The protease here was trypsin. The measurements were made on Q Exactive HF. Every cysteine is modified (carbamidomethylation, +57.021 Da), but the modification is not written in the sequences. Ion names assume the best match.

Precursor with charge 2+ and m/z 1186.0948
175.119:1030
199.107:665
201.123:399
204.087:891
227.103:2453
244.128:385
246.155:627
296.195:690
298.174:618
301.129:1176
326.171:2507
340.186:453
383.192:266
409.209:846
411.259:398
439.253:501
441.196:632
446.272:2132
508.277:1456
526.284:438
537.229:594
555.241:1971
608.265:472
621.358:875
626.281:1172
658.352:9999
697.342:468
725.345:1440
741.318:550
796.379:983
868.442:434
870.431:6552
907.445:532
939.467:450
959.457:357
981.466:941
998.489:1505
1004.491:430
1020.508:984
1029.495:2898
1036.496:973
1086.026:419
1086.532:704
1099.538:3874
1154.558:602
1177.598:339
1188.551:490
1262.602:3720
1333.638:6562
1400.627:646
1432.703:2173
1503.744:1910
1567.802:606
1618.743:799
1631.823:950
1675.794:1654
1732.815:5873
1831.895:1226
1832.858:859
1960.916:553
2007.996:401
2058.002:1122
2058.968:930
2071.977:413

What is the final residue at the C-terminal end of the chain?
R, that is, arginine.

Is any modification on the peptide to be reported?
No.

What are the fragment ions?
175.119,y1
246.155,y2
446.272,y4
658.352,y6
870.431,y8
998.489,y9
1099.538,y10
1262.602,y11
1333.638,y12
1432.703,y13
1503.744,y14
1675.794,y16
1732.815,y17
1831.895,y18
1960.916,y19
1029.495,y20²⁺
1086.026,y21²⁺
201.123,b2
411.259,b4
868.442,b9
981.466,y9-NH3
907.445,y18-H2O²⁺
296.195,b3-H2O
621.358,b6-H2O
199.107,internal PE-CO
227.103,internal PE
298.174,internal SLP
326.171,internal PEV
340.186,internal LPE
383.192,internal PEVG
439.253,internal LPEV
555.241,internal PEVGGD
1086.532,y21²⁺ M+1

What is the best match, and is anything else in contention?
LSLPEVGGDAVAYTQPDPDSIAR
Confidence: 99%
Other candidates: -